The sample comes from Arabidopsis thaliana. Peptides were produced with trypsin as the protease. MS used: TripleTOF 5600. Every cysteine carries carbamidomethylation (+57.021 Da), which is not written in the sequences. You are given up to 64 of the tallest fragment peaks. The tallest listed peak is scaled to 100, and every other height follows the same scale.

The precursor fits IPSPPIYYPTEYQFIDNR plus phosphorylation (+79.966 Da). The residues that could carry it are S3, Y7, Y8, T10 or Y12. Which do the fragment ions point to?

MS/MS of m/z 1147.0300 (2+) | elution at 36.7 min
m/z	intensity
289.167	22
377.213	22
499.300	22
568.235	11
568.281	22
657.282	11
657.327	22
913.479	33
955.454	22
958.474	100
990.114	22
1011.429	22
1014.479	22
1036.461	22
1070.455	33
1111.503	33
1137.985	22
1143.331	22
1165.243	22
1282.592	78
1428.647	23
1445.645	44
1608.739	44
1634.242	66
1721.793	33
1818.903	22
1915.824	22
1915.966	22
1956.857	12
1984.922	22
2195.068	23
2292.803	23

The modification is on S3: IPS(+79.97)PPIYYPTEYQFIDNR. The ions y15 2+ at 958.474, y12 at 1608.739 and y13 at 1721.793 fit S3 and not Y7. The site that agrees with y15 2+ at 958.474, y11 at 1445.645 and y12 at 1608.739 is S3 and not Y8. Checked against y15 2+ at 958.474, y10 at 1282.592 and y11 at 1445.645: S3 fits, no fit for T10.

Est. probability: 99%
Annotated peaks: 289.167 [y2] | 377.213 [b4-H3PO4] | 568.235 [int EYQF] | 913.479 [b8-H3PO4] | 955.454 [y7] | 958.474 [y15 2+] | 1011.429 [b8] | 1137.985 [prec-H2O 2+] | 1282.592 [y10] | 1428.647 [y11-NH3] | 1445.645 [y11] | 1608.739 [y12] | 1721.793 [y13] | 1818.903 [y14] | 1915.966 [y15] | 1984.922 [y16-H3PO4]